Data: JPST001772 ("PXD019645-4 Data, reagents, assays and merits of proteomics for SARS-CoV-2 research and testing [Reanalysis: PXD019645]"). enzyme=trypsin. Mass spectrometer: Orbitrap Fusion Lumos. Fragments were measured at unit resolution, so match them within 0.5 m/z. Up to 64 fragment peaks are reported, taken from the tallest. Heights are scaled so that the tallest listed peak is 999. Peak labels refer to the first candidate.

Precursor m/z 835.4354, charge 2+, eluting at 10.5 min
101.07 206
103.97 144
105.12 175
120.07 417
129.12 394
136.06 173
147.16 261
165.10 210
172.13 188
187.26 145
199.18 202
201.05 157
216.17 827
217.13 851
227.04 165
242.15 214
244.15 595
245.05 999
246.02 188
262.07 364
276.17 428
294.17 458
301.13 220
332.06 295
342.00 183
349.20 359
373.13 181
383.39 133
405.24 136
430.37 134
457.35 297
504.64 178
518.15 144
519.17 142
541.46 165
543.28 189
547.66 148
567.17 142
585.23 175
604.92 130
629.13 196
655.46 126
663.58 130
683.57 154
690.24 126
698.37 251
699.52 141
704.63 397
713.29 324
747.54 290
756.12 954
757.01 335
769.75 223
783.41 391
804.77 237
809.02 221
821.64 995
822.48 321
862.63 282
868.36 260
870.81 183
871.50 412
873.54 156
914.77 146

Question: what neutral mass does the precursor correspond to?
1668.856 Da, found by subtracting 1.00728 from the m/z and multiplying the difference by 2.

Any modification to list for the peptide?
No.

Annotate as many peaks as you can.
147.16,y1
294.17,y2
457.35,y3
585.23,y4
698.37,y5
868.36,y7
713.29,y12^2
245.05,b2
373.13,b3
430.37,b4
873.54,b8
129.12,y1-H2O
276.17,y2-H2O
227.04,b2-H2O
217.13,a2
120.07,immonium F
136.06,immonium Y
699.52,y5 13C

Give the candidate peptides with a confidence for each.
MIQGDKEAVLQYFK
Assignment confidence: 99%
Also possible: none in contention

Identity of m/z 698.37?
Ion: y5. m/z: 698.37. Corresponds to the last 5 residues (LQYFK), charge 1+.

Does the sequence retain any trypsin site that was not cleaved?
Count: 1. Location: after K6.

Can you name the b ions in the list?
b2, b3, b4 and b8.

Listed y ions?
y1, y2, y3, y4, y5, y7 and y12.